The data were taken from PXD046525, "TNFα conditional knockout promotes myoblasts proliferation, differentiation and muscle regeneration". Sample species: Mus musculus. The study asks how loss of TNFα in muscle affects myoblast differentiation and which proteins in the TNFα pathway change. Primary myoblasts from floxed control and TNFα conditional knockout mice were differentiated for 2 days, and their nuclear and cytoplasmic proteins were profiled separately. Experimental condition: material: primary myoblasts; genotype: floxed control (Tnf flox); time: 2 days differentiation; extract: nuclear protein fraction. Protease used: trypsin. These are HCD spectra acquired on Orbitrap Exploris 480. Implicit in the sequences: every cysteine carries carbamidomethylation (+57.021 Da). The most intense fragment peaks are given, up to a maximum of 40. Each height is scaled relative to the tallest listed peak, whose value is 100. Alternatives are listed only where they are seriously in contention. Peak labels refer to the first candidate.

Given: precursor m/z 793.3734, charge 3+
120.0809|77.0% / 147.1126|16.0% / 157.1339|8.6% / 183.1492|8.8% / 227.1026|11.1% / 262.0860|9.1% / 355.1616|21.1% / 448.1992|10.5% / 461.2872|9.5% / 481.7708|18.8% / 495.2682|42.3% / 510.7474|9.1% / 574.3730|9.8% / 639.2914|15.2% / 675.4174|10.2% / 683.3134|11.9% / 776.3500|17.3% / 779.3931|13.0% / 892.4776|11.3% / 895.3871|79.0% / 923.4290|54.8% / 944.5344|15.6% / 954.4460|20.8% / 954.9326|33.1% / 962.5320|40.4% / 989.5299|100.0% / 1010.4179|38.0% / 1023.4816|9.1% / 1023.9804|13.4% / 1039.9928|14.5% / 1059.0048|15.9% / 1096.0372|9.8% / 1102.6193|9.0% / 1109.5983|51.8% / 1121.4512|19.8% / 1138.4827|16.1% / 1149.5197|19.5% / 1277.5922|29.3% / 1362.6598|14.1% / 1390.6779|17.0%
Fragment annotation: 147.1126 y1 +K; 683.3134 y5; 895.3871 y7 +PD; 448.1992 y7++; 1010.4179 y8 +D; 1138.4827 y9 +Q; 461.2872 b4; 574.3730 b5 +L; 675.4174 b6 +T; 962.5320 b9 +GTE; 481.7708 b9++; 1109.5983 b10 +F; 1121.4512 y9-NH3; 944.5344 b9-H2O; 120.0809 imm(F)
ID: [+26.0157]-ILAHLTGTEFMQDPDEEFMK
Reliability: 60%
Close rivals: none of these, 40%